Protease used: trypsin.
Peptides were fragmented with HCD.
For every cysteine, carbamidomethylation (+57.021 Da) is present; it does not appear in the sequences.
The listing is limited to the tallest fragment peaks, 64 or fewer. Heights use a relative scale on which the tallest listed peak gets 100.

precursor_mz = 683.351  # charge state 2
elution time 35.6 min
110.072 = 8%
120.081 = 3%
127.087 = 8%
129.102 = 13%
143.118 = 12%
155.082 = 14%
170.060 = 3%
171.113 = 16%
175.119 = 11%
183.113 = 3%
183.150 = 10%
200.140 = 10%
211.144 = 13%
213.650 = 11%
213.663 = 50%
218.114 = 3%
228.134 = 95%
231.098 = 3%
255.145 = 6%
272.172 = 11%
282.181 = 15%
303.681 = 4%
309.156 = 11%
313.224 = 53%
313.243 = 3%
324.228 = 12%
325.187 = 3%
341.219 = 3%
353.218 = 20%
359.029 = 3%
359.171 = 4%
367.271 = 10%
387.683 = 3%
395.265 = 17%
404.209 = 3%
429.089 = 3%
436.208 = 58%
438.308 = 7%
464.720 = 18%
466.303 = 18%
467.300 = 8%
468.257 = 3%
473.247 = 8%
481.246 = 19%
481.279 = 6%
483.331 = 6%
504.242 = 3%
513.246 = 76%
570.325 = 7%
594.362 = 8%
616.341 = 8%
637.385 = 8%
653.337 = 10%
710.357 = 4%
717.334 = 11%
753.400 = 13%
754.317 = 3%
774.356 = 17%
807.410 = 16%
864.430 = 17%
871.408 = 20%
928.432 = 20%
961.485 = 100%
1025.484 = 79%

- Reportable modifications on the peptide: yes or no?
  Yes, the peptide carries oxidation on M10.

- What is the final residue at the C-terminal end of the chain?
  Arginine, i.e. R.

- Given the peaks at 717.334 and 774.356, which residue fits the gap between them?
  Measured gap 57.022 versus residue mass 57.021: a match to glycine (G).

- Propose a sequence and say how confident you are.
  {"LGGLPGPGPM(+15.99)SNPR": 0.99}

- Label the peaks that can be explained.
  127.087	internal-PG-CO
143.118	a2+
155.082	internal-PG
171.113	b2+
175.119	y1+
183.150	internal-LP-CO
200.140	a3+
211.144	internal-LP
228.134	b3+
255.145	y2-NH3+
272.172	y2+
309.156	internal-PGPG
313.224	a4+
325.187	internal-GGLP
341.219	b4+
387.683	y7++
404.209	y8-CH4SO++
436.208	y8++
464.720	y9++
473.247	y4+
481.246	y10-CH4SO++
504.242	y10-H2O++
513.246	y10++
653.337	y6-CH4SO+
710.357	y7-CH4SO+
717.334	y6+
774.356	y7+
807.410	y8-CH4SO+
864.430	y9-CH4SO+
871.408	y8+
928.432	y9+
961.485	y10-CH4SO+
1025.484	y10+

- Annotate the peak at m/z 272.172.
  mz=272.172; ion=y2+; description=the last 2 residues (PR), charge 1+